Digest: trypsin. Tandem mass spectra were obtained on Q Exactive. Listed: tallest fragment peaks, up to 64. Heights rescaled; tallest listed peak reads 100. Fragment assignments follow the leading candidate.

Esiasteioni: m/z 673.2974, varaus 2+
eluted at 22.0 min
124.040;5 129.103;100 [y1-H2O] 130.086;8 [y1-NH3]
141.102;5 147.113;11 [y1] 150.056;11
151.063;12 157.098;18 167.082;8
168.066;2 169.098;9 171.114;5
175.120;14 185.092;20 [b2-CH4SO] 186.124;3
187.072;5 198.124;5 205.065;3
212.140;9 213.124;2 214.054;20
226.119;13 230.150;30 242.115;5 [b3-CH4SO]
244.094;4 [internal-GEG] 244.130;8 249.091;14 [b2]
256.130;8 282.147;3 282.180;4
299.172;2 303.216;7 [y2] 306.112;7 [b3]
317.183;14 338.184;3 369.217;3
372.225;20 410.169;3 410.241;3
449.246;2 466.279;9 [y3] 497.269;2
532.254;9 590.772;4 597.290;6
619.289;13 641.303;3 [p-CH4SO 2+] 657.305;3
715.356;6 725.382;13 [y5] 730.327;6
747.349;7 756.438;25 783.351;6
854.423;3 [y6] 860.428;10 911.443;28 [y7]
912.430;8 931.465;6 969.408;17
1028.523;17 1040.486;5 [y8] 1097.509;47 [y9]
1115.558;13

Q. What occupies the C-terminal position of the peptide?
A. Lysine (K).

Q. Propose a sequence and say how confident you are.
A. TM[+15.9949]GEGEC[+57.0215]VYRK
Match confidence: almost certain
Alternative assignments: none
Probably co-isolated: TKSPALQSC[+57.0215]PQK, 2+, precursor 672.85. Ions: 230.150 b2, 317.183 b3, 372.225 y3, 532.254 y4, 619.289 y5, 747.349 y6, 860.428 y7, 931.465 y8, 1028.523 y9, 1115.558 y10